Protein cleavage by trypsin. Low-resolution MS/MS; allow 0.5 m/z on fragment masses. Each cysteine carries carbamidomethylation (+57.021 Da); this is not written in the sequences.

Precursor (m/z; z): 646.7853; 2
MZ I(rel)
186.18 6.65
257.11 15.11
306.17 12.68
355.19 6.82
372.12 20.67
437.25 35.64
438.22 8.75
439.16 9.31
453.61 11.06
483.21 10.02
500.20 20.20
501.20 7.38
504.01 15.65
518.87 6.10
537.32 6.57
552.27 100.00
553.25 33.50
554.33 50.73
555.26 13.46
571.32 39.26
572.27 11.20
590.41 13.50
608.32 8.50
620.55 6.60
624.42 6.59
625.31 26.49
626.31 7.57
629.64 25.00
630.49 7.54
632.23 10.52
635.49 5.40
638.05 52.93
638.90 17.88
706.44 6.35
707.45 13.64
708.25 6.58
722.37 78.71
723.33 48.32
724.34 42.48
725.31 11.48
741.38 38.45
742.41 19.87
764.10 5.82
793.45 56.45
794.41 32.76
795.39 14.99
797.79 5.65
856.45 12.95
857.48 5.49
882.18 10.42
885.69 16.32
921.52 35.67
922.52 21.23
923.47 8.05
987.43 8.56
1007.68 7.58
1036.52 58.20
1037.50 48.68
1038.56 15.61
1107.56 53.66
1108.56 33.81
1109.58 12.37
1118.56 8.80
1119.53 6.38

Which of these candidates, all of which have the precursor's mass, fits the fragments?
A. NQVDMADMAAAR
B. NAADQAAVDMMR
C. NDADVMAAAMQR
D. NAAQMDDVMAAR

Answer: B
The b and y ion matches total 2 for A, 19 for B, 2 for C and 7 for D.

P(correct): 0.99
Matched peaks:
552.27 → y4
722.37 → y6
1036.52 → y9
793.45 → y7
1107.56 → y10
638.05 → prec-H2O++
554.33 → y10++
1037.50 → y9 isotope
723.33 → y6 isotope
571.32 → b6
741.38 → b8
921.52 → y8
437.25 → y3
1108.56 → y10 isotope
553.25 → y4 isotope
794.41 → y7 isotope
625.31 → b7-NH3
922.52 → y8 isotope
372.12 → b4
500.20 → b5
742.41 → b8 isotope
257.11 → b3
856.45 → b9
306.17 → y2
572.27 → b6 isotope
483.21 → b5-NH3
1118.56 → b11
438.22 → y3 isotope
987.43 → b10
626.31 → b7-NH3 isotope
501.20 → b5 isotope
355.19 → b4-NH3
186.18 → b2
624.42 → b7-H2O
1119.53 → b11 isotope
518.87 → y9++
857.48 → b9 isotope